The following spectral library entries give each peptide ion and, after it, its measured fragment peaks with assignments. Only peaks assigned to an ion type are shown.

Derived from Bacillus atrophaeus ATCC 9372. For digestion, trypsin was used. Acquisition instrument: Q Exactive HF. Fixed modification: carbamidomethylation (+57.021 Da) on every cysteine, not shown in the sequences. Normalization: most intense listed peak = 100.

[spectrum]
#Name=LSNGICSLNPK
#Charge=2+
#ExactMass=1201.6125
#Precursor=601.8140
{84.08, 5} <imm(K-NH3)>;
{86.10, 96} <imm(L/I)>;
{87.06, 19} <imm(N)>;
{129.10, 6} <y1-H2O>;
{133.04, 4} <imm(C(cam))>;
{144.08, 2} <int(NG-CO)>;
{147.11, 7} <y1>;
{172.07, 16} <int(NG)>;
{173.13, 25} <a2>;
{201.12, 21} <b2>;
{202.08, 4} <int(SN)>;
{226.15, 7} <y2-H2O>;
{244.17, 38} <y2>;
{248.07, 3} <int(CS)>;
{259.10, 13} <int(SNG)>;
{285.15, 15} <int(NGI)>;
{297.16, 4} <b3-H2O>;
{341.18, 8} <y3-NH3>;
{344.19, 4} <a4>;
{354.18, 5} <b4-H2O>;
{355.16, 5} <b4-NH3>;
{358.21, 23} <y3>;
{359.68, 5} <y6 2+>;
{361.15, 4} <int(ICS)>;
{372.19, 16} <b4>;
{416.22, 3} <y7 2+>;
{457.28, 8} <a5>;
{471.29, 5} <y4>;
{475.20, 11} <int(CSLN)>;
{485.27, 2} <b5>;
{492.75, 5} <y9-H2O 2+>;
{536.26, 4} <y10-H2O 2+>;
{558.32, 20} <y5>;
{593.30, 4} <prec-NH3 2+>;
{645.30, 4} <b6>;
{701.33, 4} <y6-NH3>;
{718.35, 100} <y6>;
{831.44, 19} <y7>;
{888.46, 30} <y8>;
{985.47, 5} <y9-NH3>;
{1002.51, 20} <y9>;
{1072.50, 10} <y10-NH3>;
{1089.54, 15} <y10>
Certainty: near certain

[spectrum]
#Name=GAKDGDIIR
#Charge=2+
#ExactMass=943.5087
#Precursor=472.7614
{84.08, 52} <imm(K-NH3)>;
{86.10, 19} <imm(L/I)>;
{101.07, 23} <a2>;
{101.11, 4} <imm(K)>;
{129.07, 14} <b2>;
{158.09, 6} <y1-NH3>;
{175.12, 48} <y1>;
{271.17, 9} <y2-NH3>;
{288.20, 11} <y2>;
{372.19, 14} <b4>;
{400.22, 25} <y7-NH3 2+>;
{401.29, 28} <y3>;
{408.73, 45} <y7 2+>;
{444.25, 8} <y8 2+>;
{464.24, 9} <prec-NH3 2+>;
{544.23, 5} <b6>;
{573.33, 56} <y5>;
{688.36, 100} <y6>;
{816.46, 9} <y7>
Certainty: near certain

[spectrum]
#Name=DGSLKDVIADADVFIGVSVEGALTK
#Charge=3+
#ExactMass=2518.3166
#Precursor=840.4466
{258.11, 11} <int(ADA)>;
{302.10, 16} <int(DAD)>;
{489.31, 24} <y5>;
{543.27, 17} <b11 2+>;
{600.79, 49} <b12 2+>;
{618.35, 19} <y6>;
{650.32, 18} <b13 2+>;
{717.41, 17} <y7>;
{804.44, 44} <y8>;
{828.44, 39} <b8>;
{899.47, 14} <b9>;
{903.51, 18} <y9>;
{960.53, 100} <y10>;
{1073.61, 28} <y11>;
{1200.58, 75} <b12>;
{1220.67, 17} <y12>;
{1299.63, 20} <b13>;
{1446.70, 16} <b14>
Certainty: near certain

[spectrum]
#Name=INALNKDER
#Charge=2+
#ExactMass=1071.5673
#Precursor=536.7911
{86.10, 95} <imm(L/I)>;
{158.09, 7} <y1-NH3>;
{175.12, 21} <y1>;
{186.09, 11} <int(NA)>;
{200.14, 6} <a2>;
{211.11, 8} <b2-NH3>;
{228.13, 47} <b2>;
{243.14, 5} <int(NK)>;
{299.17, 44} <b3>;
{304.16, 100} <y2>;
{331.16, 4} <y5 2+>;
{358.17, 4} <int(NKD)>;
{387.71, 8} <y6 2+>;
{419.19, 7} <y3>;
{423.23, 26} <y7 2+>;
{471.73, 12} <y8-NH3 2+>;
{480.25, 35} <y8 2+>;
{528.28, 8} <prec-NH3 2+>;
{547.28, 9} <y4>;
{644.30, 5} <y5-NH3>;
{661.32, 44} <y5>;
{769.41, 20} <b7>;
{774.41, 27} <y6>;
{845.45, 45} <y7>;
{942.45, 7} <y8-NH3>;
{959.48, 19} <y8>
Certainty: near certain